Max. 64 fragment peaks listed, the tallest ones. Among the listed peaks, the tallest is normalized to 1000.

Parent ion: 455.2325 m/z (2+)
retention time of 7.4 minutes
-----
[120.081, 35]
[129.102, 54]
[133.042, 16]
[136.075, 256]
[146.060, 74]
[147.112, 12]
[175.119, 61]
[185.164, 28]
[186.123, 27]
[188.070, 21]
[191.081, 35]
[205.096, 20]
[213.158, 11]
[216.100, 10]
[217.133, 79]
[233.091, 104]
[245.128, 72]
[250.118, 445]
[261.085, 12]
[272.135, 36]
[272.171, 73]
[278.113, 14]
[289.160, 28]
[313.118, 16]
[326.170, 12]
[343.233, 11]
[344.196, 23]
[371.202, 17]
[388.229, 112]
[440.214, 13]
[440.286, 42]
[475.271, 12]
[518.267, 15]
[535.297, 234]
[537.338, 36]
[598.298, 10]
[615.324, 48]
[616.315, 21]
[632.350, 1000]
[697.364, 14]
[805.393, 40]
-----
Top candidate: NYPFVNR
Estimated confidence: almost certain, 99%
Molecular formula: C42H60N12O11 | Bonds covered: 5 of 6 | Precursor neutral mass: 908.450 Da | Order not shown by the fragments: N1-Y2
Fragment annotation:
  175.119 y1
  289.160 y2
  388.229 y3
  535.297 y4
  632.350 y5
  278.113 b2
  272.135 y2-NH3
  371.202 y3-NH3
  518.267 y4-NH3
  615.324 y5-NH3
  261.085 b2-NH3
  250.118 a2
  217.133 int. PF-CO
  245.128 int. PF
  344.196 int. PFV
  120.081 immonium F
  136.075 immonium Y

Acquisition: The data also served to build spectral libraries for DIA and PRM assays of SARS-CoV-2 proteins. Proteins were cut into peptides with trypsin. The instrument in this experiment was Orbitrap Fusion Lumos.